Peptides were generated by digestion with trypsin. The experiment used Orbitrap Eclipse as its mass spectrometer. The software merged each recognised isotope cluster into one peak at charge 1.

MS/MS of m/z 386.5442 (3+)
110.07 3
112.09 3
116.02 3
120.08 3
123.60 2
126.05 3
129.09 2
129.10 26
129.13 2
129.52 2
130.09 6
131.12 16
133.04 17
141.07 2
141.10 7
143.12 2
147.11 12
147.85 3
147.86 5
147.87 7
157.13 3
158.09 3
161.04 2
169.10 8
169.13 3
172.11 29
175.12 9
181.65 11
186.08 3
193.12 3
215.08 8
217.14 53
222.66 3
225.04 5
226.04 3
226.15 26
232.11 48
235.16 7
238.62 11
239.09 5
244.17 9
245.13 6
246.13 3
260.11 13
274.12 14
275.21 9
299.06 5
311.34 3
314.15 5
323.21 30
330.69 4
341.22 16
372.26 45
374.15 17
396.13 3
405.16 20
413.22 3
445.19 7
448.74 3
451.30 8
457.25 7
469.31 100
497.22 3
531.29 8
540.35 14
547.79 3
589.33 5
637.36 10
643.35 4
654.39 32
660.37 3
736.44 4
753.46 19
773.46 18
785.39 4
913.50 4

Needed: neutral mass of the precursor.
Evaluating 3 × (m/z − 1.00728) gives 1156.611 Da.

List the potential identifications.
MLC(cam)VNAPPKK 99%

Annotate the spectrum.
y1-H2O = 129.10 | y1-NH3 = 130.09 | C(cam) immonium = 133.04 | internal AP-CO = 141.10 | y1 = 147.11 | internal AP = 169.10 | a2 = 217.14 | internal PK = 226.15 | internal C(cam)V-CO = 232.11 | y4²⁺ = 235.16 | b2 = 245.13 | internal LC(cam)-CO = 246.13 | internal C(cam)V = 260.11 | internal LC(cam) = 274.12 | y2 = 275.21 | internal PPK = 323.21 | y3 = 372.26 | internal C(cam)VN = 374.15 | b3 = 405.16 | internal C(cam)VNA = 445.19 | y8-NH3²⁺ = 448.74 | y4-H2O = 451.30 | y8²⁺ = 457.25 | y4 = 469.31 | y5 = 540.35 | y6-NH3 = 637.36 | y6 = 654.39 | y7 = 753.46

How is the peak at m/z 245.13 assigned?
m/z 245.13 is b2: the first 2 residues (ML), charge 1+.